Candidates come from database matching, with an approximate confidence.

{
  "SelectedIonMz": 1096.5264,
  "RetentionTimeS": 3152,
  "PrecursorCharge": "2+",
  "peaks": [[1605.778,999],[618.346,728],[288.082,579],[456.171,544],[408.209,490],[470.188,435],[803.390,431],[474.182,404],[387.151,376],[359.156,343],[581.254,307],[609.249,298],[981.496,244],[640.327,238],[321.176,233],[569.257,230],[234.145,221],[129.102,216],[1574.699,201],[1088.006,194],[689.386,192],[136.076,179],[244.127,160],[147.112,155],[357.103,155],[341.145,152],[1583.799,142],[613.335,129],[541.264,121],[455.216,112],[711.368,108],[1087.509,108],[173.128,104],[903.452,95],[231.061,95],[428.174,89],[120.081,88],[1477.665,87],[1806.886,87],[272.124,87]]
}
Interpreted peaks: 1605.778 is y_15, 618.346 is y_6, 288.082 is b_3, 456.171 is b_5-H2O, 408.209 is y_4, 803.390 is y_15++, 474.182 is b_5, 387.151 is b_4, 359.156 is a_4, 981.496 is y_19++, 321.176 is y_3, 569.257 is b_6-H2O, 234.145 is y_2, 129.102 is y_1-H2O, 1574.699 is b_15, 1088.006 is prec-NH3++, 689.386 is y_7, 136.076 is Imm-Y, 244.127 is internal-GVS, 147.112 is y_1, 1087.509 is prec-H2O++, 903.452 is y_17++, 231.061 is b_2, 120.081 is Imm-F, 272.124 is internal-DGV
Sequences that fit: {"DDGVSIPGEYTSFLAPISSSK with a sodium ion in place of a proton (+21.982 Da) (unlocalised)": 0.90}
From protein: Protein arginine N-methyltransferase 5 (PRMT5, O14744)

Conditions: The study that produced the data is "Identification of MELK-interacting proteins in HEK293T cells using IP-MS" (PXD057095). The specimen is from Homo sapiens. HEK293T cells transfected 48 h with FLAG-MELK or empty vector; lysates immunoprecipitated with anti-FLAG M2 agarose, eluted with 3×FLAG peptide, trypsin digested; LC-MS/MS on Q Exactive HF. Experimental condition: strain: HEK293T; material: cell lysate; extract: anti-FLAG immunoprecipitate, 3×FLAG peptide eluate; time: 48 h after transfection. Digestion enzyme: trypsin. Fragmentation by HCD; spectra measured on Q Exactive HF.